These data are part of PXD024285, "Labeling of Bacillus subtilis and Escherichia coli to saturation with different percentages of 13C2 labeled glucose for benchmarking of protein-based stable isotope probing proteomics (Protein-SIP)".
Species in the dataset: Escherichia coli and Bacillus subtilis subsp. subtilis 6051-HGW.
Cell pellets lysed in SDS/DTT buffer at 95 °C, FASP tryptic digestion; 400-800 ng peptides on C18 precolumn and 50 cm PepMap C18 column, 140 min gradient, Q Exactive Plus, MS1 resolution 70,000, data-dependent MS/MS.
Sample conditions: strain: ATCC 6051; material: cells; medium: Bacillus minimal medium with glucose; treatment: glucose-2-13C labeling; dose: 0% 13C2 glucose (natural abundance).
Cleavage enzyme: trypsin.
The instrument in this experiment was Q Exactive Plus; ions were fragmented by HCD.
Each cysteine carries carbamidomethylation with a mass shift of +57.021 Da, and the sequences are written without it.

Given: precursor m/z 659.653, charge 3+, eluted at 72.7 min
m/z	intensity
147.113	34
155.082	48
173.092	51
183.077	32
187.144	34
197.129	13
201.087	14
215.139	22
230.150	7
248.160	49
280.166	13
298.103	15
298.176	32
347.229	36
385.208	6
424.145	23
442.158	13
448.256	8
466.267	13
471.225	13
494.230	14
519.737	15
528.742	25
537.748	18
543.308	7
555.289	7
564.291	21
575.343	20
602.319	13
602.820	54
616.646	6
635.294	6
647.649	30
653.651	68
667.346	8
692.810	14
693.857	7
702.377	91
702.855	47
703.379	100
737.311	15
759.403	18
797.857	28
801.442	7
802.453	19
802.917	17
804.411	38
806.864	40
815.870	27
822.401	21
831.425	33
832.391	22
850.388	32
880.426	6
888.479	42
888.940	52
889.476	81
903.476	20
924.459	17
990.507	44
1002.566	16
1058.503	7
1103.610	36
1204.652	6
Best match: no confident match
Neutral mass: 1975.937 Da